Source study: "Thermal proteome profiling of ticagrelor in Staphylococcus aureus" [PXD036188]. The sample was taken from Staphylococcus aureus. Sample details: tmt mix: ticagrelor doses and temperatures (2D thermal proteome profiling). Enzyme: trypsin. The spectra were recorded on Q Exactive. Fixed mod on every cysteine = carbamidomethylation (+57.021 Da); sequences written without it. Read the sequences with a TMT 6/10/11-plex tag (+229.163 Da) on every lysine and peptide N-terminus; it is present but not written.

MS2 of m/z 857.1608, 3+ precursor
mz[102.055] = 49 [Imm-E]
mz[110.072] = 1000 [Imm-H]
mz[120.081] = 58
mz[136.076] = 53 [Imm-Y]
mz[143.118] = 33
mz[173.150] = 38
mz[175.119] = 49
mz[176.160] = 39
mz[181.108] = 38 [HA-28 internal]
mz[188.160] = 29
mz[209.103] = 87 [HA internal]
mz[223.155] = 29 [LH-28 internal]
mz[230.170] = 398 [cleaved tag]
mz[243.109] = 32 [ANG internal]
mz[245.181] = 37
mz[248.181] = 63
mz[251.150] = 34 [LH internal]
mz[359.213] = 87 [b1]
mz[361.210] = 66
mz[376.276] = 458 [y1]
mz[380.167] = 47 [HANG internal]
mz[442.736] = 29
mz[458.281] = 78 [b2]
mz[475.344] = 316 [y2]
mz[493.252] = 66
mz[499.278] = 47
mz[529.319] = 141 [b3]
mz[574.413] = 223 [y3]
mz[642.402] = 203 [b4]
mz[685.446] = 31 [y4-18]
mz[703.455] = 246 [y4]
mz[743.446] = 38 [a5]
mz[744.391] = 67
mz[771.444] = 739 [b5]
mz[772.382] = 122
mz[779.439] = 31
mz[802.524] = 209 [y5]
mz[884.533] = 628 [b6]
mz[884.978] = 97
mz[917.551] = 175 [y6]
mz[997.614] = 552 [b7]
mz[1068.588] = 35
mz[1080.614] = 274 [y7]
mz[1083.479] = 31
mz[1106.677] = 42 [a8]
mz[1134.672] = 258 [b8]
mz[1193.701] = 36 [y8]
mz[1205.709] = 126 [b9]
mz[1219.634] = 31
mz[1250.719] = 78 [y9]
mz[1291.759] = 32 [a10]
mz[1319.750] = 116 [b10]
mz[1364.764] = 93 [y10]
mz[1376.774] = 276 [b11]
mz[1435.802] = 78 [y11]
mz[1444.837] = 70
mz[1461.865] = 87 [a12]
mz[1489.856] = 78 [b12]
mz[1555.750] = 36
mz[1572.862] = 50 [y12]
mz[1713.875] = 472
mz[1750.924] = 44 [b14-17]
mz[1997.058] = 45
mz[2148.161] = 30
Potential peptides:
#1 EVALEILHANGIYDVEVVK [99%]
Mods: only the fixed ones
Molecular formula: C112[13C]8H195N25[15N]2O34
Calculated mass: 2568.4569 Da
Precursor error: +1.4 ppm
Intensity explained: 82%
Cleavages seen: 18 of 18
Residues whose order the peaks leave open: none